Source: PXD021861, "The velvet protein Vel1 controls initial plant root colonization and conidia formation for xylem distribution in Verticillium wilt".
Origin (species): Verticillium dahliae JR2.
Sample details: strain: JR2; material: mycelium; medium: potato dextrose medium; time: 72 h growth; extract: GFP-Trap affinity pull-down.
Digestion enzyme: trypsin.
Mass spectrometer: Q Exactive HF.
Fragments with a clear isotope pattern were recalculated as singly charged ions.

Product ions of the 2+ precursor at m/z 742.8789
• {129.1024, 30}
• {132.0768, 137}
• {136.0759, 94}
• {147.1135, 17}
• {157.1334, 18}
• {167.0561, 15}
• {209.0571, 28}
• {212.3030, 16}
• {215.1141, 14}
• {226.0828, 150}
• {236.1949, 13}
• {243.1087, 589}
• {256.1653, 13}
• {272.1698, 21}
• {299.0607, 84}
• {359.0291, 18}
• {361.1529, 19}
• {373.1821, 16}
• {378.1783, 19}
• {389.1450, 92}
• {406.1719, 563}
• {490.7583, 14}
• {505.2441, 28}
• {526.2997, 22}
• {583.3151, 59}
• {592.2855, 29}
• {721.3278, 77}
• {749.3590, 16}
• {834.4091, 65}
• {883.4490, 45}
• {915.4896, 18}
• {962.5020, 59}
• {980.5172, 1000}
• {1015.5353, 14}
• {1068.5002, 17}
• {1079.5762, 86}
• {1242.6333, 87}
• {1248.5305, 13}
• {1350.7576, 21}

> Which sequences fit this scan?
#1 NQYVPGSGVGHELK	high, 99%

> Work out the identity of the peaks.
| m/z | ion |
|---|---|
| 980.5172 | y10 |
| 243.1087 | b2 |
| 406.1719 | b3 |
| 226.0828 | b2-17 |
| 136.0759 | immonium Y |
| 389.1450 | b3-17 |
| 1242.6333 | y12 |
| 1079.5762 | y11 |
| 583.3151 | y5 |
| 962.5020 | y10-18 |
| 883.4490 | y9 |
| 129.1024 | y1-18 |
| 505.2441 | b4 |
| 526.2997 | y4 |
| 378.1783 | a3 |
| 147.1135 | y1 |
| 215.1141 | a2 |
| 490.7583 | y10^2 |

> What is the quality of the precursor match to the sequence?
theoretical_mz=742.8782; error=+0.9 ppm.

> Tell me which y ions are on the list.
y1, y4, y5, y9, y10, y11 and y12.

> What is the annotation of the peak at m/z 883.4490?
The signal at m/z 883.4490 is annotated y9: the last 9 residues (GSGVGHELK), charge 1+.

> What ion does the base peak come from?
The m/z 980.5172 peak is y10, meaning the last 10 residues (PGSGVGHELK), charge 1+.